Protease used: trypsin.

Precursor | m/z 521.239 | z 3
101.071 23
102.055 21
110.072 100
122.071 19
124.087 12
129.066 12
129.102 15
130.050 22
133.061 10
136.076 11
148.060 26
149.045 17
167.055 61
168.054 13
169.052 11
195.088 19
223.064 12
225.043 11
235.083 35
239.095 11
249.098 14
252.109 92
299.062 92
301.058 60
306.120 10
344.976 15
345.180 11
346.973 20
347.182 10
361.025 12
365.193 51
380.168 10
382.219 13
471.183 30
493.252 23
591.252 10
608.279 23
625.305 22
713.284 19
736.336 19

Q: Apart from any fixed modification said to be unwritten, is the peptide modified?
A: None.

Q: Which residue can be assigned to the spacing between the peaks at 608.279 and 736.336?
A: The step is 128.057; glutamine (Q) has residue mass 128.059 and matches it.

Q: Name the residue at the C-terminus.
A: Glutamate (E)

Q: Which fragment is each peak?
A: 148.060 -> y(1) +E | 471.183 -> y(4) +HGE | 713.284 -> y(6) +NQ | 252.109 -> b(2) +NH | 365.193 -> b(3) +L | 493.252 -> b(4) +Q | 608.279 -> b(5) +D | 736.336 -> b(6) +Q | 130.050 -> y(1)-H2O | 235.083 -> b(2)-NH3 | 347.182 -> b(3)-H2O | 591.252 -> b(5)-NH3 | 195.088 -> HG internal | 380.168 -> NQH internal | 101.071 -> Q immonium | 102.055 -> E immonium | 110.072 -> H immonium

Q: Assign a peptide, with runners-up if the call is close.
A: NHLQDQLNQHGEE - very strong

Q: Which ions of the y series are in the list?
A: y1, y4 and y6.